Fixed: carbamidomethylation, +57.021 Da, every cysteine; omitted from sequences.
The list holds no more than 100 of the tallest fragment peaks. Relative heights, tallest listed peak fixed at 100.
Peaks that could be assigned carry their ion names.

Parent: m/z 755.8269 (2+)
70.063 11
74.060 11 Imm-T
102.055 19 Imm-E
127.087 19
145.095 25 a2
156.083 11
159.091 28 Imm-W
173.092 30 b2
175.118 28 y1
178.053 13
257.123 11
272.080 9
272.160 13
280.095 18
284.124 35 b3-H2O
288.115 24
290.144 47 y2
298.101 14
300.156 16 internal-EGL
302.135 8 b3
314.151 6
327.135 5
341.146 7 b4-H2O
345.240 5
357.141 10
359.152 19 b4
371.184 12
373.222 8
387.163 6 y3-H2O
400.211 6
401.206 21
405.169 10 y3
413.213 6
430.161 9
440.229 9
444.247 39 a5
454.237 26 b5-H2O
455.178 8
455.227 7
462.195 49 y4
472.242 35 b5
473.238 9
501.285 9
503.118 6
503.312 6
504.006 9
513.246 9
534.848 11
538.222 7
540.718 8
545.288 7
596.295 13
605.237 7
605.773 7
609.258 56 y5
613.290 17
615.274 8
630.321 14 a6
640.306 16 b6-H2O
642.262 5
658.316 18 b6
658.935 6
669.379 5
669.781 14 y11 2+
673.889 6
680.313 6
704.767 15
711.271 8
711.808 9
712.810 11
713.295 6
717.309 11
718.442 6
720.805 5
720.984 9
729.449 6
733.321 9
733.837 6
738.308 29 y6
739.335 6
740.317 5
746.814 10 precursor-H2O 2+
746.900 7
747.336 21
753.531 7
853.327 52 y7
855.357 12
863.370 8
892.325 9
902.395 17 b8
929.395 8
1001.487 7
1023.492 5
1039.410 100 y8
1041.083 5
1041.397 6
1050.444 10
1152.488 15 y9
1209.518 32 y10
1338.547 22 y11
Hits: {"ATEGLWDEFGDDR": "99%"}
Theoretical neutral mass: 1509.6372 Da | Precursor error: +1.4 ppm | Share of listed intensity explained: 57% | Backbone bonds with an ion: 11 of 12 | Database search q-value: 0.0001 | Protein match: 2-oxoisovalerate dehydrogenase (pdhB1, I3R8Q7) | Protein positions: 42-54 | Protein's organism: Haloferax mediterranei | Observed mass: 1509.639 Da | Order taken from the database: A1-T2

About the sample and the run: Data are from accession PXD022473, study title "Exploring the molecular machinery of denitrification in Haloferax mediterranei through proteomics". Species: Haloferax mediterranei ATCC 33500. Conditions of this sample: strain: R-4 (ATCC 33500); material: membrane fraction (detergent micelles); genotype: wild type; treatment: anaerobic with 50 mM nitrate (denitrifying); time: 6 days anaerobic incubation; medium: 20% salt water with 0.5% yeast extract; extract: Triton X-100 solubilised membrane proteins; method: reversed-phase peptide LC, positive ESI QTOF, Auto MS/MS. Digestion enzyme: trypsin. Precursors were fragmented using CID.